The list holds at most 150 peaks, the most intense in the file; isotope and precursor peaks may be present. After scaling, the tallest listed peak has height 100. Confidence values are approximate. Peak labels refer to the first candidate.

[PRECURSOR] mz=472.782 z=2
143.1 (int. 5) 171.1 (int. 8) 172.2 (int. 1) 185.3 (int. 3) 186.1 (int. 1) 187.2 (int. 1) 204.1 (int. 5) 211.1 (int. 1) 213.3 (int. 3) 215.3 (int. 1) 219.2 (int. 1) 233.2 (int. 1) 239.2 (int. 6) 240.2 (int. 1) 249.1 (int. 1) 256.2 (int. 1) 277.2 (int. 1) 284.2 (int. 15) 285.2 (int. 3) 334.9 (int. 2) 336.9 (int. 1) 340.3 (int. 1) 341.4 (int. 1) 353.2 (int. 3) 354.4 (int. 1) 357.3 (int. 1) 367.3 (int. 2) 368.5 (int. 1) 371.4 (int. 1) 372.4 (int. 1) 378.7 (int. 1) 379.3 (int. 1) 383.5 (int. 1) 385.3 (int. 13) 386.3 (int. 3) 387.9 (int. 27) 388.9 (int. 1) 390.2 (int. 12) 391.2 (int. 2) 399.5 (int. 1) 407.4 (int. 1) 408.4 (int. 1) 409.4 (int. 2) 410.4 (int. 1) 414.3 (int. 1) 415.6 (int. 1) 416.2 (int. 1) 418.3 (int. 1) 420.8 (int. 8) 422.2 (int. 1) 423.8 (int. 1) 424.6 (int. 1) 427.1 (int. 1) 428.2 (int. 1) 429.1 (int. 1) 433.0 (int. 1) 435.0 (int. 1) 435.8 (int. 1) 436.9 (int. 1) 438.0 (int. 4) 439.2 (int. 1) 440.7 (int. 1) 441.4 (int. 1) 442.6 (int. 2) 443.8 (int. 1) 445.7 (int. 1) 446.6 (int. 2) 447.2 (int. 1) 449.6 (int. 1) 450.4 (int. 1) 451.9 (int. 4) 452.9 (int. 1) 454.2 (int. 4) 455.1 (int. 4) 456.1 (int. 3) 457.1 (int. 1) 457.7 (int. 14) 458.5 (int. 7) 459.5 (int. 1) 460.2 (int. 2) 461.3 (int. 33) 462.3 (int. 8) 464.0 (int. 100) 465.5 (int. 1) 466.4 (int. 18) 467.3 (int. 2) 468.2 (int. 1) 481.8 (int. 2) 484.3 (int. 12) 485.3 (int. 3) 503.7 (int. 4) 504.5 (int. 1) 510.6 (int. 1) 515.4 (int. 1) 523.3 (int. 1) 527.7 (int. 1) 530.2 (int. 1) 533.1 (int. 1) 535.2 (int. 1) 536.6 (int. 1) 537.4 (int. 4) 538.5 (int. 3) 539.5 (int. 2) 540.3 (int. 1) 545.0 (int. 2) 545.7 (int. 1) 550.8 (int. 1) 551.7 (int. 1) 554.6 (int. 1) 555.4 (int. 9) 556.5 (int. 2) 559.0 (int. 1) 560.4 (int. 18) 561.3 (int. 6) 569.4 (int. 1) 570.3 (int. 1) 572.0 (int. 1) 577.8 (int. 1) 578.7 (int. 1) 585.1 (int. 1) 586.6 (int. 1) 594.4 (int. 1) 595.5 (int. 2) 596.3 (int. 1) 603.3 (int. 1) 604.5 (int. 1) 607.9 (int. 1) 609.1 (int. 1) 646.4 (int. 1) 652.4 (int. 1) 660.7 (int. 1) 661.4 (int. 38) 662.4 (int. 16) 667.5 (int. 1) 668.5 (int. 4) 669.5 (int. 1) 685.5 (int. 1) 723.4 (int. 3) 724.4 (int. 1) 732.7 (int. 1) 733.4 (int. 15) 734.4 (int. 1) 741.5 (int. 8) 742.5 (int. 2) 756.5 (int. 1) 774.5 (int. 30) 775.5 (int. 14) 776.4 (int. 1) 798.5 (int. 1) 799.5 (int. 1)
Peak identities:
- y2 +GK, 204.1
- y3 +W, 390.2
- y4 +A, 461.3
- y5 +V, 560.4
- y6 +T, 661.4
- y7 +L, 774.5
- y7(2+), 387.9
- b2 +GL, 171.1
- b3 +L, 284.2
- b4 +T, 385.3
- b5 +V, 484.3
- b6 +A, 555.4
- b7 +W, 741.5
- b5-18, 466.4
- b6-18, 537.4
- b7-18, 723.4
- a2, 143.1
- prec-18(2+), 464.0
- b4 13C, 386.3
- y3 13C, 391.2
- y4 13C, 462.3
- b5-18 13C, 467.3
- b5 13C, 485.3
- b6 13C, 556.5
- y5 13C, 561.3
- y6 13C, 662.4
- b7-18 13C, 724.4
- b7 13C, 742.5
- y7 13C, 775.5
First choice: GLLTVAWGK
Confidence: 0.99
Modifications: none
Elemental formula: C45H73N11O11
Calculated monoisotopic mass: 943.5491 Da
Residues the ladder does not order: G1-L2, G8-K9

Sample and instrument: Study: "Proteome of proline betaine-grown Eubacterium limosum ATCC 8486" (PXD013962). This sample is of Eubacterium limosum origin. Peptides were produced with trypsin as the protease. Instrument of acquisition: Orbitrap Fusion. Fragments were measured at unit resolution, so match them within 0.5 m/z.